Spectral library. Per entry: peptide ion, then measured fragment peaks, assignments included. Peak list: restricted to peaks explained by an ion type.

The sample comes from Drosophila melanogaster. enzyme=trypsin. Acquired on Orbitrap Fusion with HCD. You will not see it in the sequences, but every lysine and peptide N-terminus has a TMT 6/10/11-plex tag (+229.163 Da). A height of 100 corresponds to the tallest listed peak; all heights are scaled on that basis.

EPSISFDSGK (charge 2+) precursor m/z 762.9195
mz 120.081 abund 3 (imm. F)
mz 157.097 abund 3 (internal-PS-CO)
mz 167.082 abund 4 (internal-PS-H2O)
mz 185.092 abund 9 (internal-PS)
mz 230.170 abund 99 (tag ion)
mz 280.166 abund 5 (internal-PSI-H2O)
mz 298.176 abund 3 (internal-PSI)
mz 331.218 abund 68 (a1)
mz 359.213 abund 100 (b1)
mz 376.276 abund 16 (y1)
mz 385.208 abund 4 (internal-PSIS)
mz 433.298 abund 17 (y2)
mz 456.266 abund 6 (b2)
mz 515.303 abund 6 (a3)
mz 520.330 abund 70 (y3)
mz 525.288 abund 3 (b3-H2O)
mz 543.298 abund 20 (b3)
mz 583.817 abund 3 (y9++)
mz 628.388 abund 16 (a4)
mz 635.357 abund 23 (y4)
mz 638.372 abund 3 (b4-H2O)
mz 647.305 abund 5 (internal-PSISFD)
mz 656.383 abund 14 (b4)
mz 715.420 abund 2 (a5)
mz 725.404 abund 2 (b5-H2O)
mz 743.415 abund 11 (b5)
mz 753.915 abund 7 (prec-H2O++)
mz 782.426 abund 19 (y5)
mz 851.447 abund 3 (y6-H2O)
mz 862.488 abund 3 (a6)
mz 869.458 abund 43 (y6)
mz 890.483 abund 4 (b6)
mz 982.543 abund 10 (y7)
mz 1005.511 abund 23 (b7)
mz 1069.574 abund 11 (y8)
mz 1092.542 abund 3 (b8)
mz 1148.617 abund 6 (y9-H2O)
mz 1166.627 abund 65 (y9)
ID confidence: 0.99

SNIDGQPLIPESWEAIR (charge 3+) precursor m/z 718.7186
mz 173.056 abund 2 (internal-DG)
mz 175.119 abund 10 (y1)
mz 183.149 abund 21 (internal-PL-CO)
mz 186.087 abund 5 (internal-GQ)
mz 199.108 abund 6 (internal-PE-CO)
mz 211.144 abund 18 (internal-PL)
mz 227.103 abund 7 (internal-PE)
mz 230.170 abund 7 (tag ion)
mz 274.118 abund 3 (internal-SW)
mz 288.203 abund 2 (y2)
mz 301.114 abund 2 (internal-DGQ)
mz 314.135 abund 7 (internal-PES)
mz 317.202 abund 3 (b1)
mz 359.240 abund 8 (y3)
mz 403.161 abund 2 (internal-ESW)
mz 431.245 abund 22 (b2)
mz 474.198 abund 3 (internal-SWEA)
mz 488.283 abund 3 (y4)
mz 494.248 abund 3 (y8++)
mz 516.334 abund 7 (a3)
mz 544.329 abund 23 (b3)
mz 629.257 abund 3 (internal-PESWE)
mz 659.356 abund 38 (b4)
mz 674.362 abund 4 (y5)
mz 700.294 abund 5 (internal-PESWEA)
mz 716.378 abund 17 (b5)
mz 761.394 abund 23 (y6)
mz 816.442 abund 22 (a6)
mz 826.426 abund 4 (b6-H2O)
mz 844.436 abund 95 (b6)
mz 872.427 abund 2 (y7-H2O)
mz 890.437 abund 10 (y7)
mz 941.489 abund 4 (b7)
mz 969.479 abund 3 (y8-H2O)
mz 970.464 abund 3 (y8-NH3)
mz 987.489 abund 100 (y8)
mz 1026.578 abund 5 (a8)
mz 1054.573 abund 12 (b8)
mz 1100.573 abund 11 (y9)
mz 1213.658 abund 3 (y10)
mz 1310.710 abund 7 (y11)
ID confidence: 0.99

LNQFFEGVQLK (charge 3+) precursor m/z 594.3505
mz 120.081 abund 74 (imm. F)
mz 157.097 abund 3 (internal-GV)
mz 169.061 abund 2 (internal-EG-H2O)
mz 187.071 abund 3 (internal-EG)
mz 228.134 abund 3 (internal-VQ)
mz 230.170 abund 22 (tag ion)
mz 249.123 abund 4 (internal-FE-CO)
mz 277.118 abund 12 (internal-FE)
mz 285.156 abund 4 (internal-GVQ)
mz 315.259 abund 4 (a1)
mz 334.140 abund 8 (internal-FEG)
mz 343.254 abund 11 (b1)
mz 359.249 abund 2 (y1-NH3)
mz 376.275 abund 100 (y1)
mz 457.297 abund 20 (b2)
mz 489.360 abund 78 (y2)
mz 557.361 abund 15 (a3)
mz 585.356 abund 97 (b3)
mz 599.409 abund 7 (y3-H2O)
mz 600.392 abund 29 (y3-NH3)
mz 617.418 abund 68 (y3)
mz 704.430 abund 21 (a4)
mz 715.398 abund 5 (b4-NH3)
mz 716.487 abund 7 (y4)
mz 732.424 abund 90 (b4)
mz 756.481 abund 4 (y5-NH3)
mz 773.508 abund 21 (y5)
mz 851.498 abund 10 (a5)
mz 862.466 abund 2 (b5-NH3)
mz 879.493 abund 29 (b5)
mz 884.541 abund 3 (y6-H2O)
mz 902.551 abund 10 (y6)
mz 980.541 abund 6 (a6)
mz 1008.535 abund 24 (b6)
mz 1037.562 abund 2 (a7)
mz 1048.532 abund 3 (b7-NH3)
mz 1049.620 abund 3 (y7)
mz 1065.557 abund 55 (b7)
mz 1136.630 abund 5 (a8)
mz 1164.625 abund 6 (b8)
ID confidence: 0.99

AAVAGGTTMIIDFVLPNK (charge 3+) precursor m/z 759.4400
mz 120.081 abund 10 (imm. F)
mz 217.137 abund 3 (internal-MI-CO)
mz 229.118 abund 3 (internal-ID)
mz 230.170 abund 20 (tag ion)
mz 235.108 abund 3 (internal-DF-CO)
mz 245.132 abund 2 (internal-MI)
mz 263.102 abund 3 (internal-DF)
mz 294.189 abund 5 (y3++)
mz 301.207 abund 3 (b1)
mz 342.202 abund 5 (internal-IID)
mz 362.171 abund 2 (internal-DFV)
mz 372.244 abund 7 (b2)
mz 376.186 abund 2 (internal-IDF)
mz 376.275 abund 22 (y1)
mz 471.313 abund 12 (b3)
mz 473.292 abund 3 (y2-NH3)
mz 490.318 abund 15 (y2)
mz 542.350 abund 13 (b4)
mz 569.361 abund 2 (y3-H2O)
mz 570.343 abund 2 (y3-NH3)
mz 587.371 abund 100 (y3)
mz 599.371 abund 7 (b5)
mz 656.393 abund 10 (b6)
mz 700.456 abund 23 (y4)
mz 729.447 abund 2 (a7)
mz 739.430 abund 6 (b7-H2O)
mz 757.440 abund 11 (b7)
mz 799.524 abund 5 (y5)
mz 830.493 abund 2 (a8)
mz 840.478 abund 24 (b8-H2O)
mz 858.488 abund 27 (b8)
mz 946.591 abund 2 (y6)
mz 947.595 abund 2 (y6 isotope)
mz 961.533 abund 2 (a9)
mz 962.537 abund 2 (a9 isotope)
mz 971.518 abund 6 (b9-H2O)
mz 989.529 abund 23 (b9)
mz 1061.617 abund 2 (y7)
mz 1062.623 abund 2 (y7 isotope)
mz 1102.613 abund 7 (b10)
mz 1103.615 abund 9 (b10 isotope)
mz 1330.724 abund 3 (b12)
ID confidence: 0.99

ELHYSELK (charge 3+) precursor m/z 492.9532
mz 136.076 abund 69 (imm. Y)
mz 189.088 abund 2 (internal-SE-CO)
mz 199.072 abund 1 (internal-SE-H2O)
mz 217.083 abund 3 (internal-SE)
mz 223.109 abund 5 (internal-YS-CO)
mz 223.156 abund 1 (internal-LH-CO)
mz 230.171 abund 26 (tag ion)
mz 233.093 abund 3 (internal-YS-H2O)
mz 251.104 abund 4 (internal-YS)
mz 251.151 abund 2 (internal-LH)
mz 273.135 abund 2 (internal-HY-CO)
mz 301.130 abund 2 (internal-HY)
mz 305.182 abund 42 (b3++)
mz 331.219 abund 8 (a1)
mz 359.214 abund 52 (b1)
mz 359.249 abund 1 (y1-NH3)
mz 362.136 abund 2 (internal-YSE-H2O)
mz 376.277 abund 46 (y1)
mz 380.146 abund 1 (internal-YSE)
mz 386.715 abund 6 (b4++)
mz 421.226 abund 11 (b5-H2O++)
mz 430.231 abund 11 (b5++)
mz 444.304 abund 19 (a2)
mz 472.299 abund 100 (b2)
mz 485.747 abund 4 (b6-H2O++)
mz 486.952 abund 2 (prec-H2O+++)
mz 489.362 abund 39 (y2)
mz 494.753 abund 3 (b6++)
mz 503.285 abund 1 (y6++)
mz 581.364 abund 20 (a3)
mz 600.395 abund 6 (y3-H2O)
mz 609.359 abund 51 (b3)
mz 618.406 abund 21 (y3)
mz 687.428 abund 5 (y4-H2O)
mz 705.438 abund 46 (y4)
mz 772.423 abund 1 (b4)
mz 850.492 abund 2 (y5-H2O)
mz 868.503 abund 9 (y5)
ID confidence: 0.99